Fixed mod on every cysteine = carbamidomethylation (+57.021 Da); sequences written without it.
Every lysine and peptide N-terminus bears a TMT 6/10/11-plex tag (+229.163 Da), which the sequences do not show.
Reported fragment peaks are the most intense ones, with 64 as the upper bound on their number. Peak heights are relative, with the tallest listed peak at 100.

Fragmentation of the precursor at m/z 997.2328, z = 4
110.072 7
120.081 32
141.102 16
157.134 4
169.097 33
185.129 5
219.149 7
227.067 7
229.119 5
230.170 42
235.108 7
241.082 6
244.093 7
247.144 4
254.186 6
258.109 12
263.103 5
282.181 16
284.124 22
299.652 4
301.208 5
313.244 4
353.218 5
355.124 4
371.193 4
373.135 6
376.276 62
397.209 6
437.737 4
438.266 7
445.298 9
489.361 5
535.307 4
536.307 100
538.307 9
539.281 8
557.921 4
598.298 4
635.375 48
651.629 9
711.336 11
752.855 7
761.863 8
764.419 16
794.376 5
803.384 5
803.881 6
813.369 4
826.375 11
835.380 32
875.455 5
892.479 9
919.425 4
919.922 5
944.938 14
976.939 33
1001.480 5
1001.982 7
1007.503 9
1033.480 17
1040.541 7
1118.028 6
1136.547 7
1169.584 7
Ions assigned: 376.28 y1, 536.31 y2, 635.38 y3, 764.42 y4, 892.48 y5, 1007.50 y6, 1136.55 y7, 301.21 b1, 438.27 b2, 598.30 b3, 299.65 b3^2, 1040.54 b7, 1169.58 b8, 711.34 b10^2, 761.86 b11^2, 835.38 b12^2, 919.43 b14^2, 976.94 b15^2, 651.63 b15^3, 1033.48 b16^2, 875.46 y5-NH3, 437.74 y5-H2O^2, 752.86 b11-H2O^2, 826.38 b12-H2O^2, 141.10 int(PA-CO), 157.13 int(AI-CO), 169.10 int(PA), 185.13 int(AI), 219.15 int(FV-CO), 229.12 int(VE), 235.11 int(DF-CO), 244.09 int(DQ), 247.14 int(FV), 258.11 int(QE), 263.10 int(DF), 282.18 int(LPA), 284.12 int(PAD), 353.22 int(PAIA), 355.12 int(EDQ-H2O), 371.19 int(IAAD), 373.14 int(EDQ), 397.21 int(PADL), 539.28 int(PAIAAD), 110.07 imm(H), 120.08 imm(F), 230.17 cleaved tag, 919.92 b14^2 iso1
Interpretation: AHCLSE(me)VEHDTM(ox)PADLPAIAADFVEDQEVCK
How sure: 0.80
Other contenders: other, probability 0.20

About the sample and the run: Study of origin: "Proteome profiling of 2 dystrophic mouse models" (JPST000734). Biological source: Mus musculus. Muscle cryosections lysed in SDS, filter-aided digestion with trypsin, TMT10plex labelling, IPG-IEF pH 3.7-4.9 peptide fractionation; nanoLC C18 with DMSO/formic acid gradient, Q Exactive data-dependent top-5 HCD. Recorded for this sample: strain: C57BL/6 background; material: tibialis anterior muscle; health: mixed: healthy and Duchenne muscular dystrophy models; time: 16 weeks of age; multiplexed genotypes: wild type, mdx, mdx52 (3 mice each); fraction: IEF fraction 29. Protease used: trypsin. Run on Q Exactive, fragmented with HCD.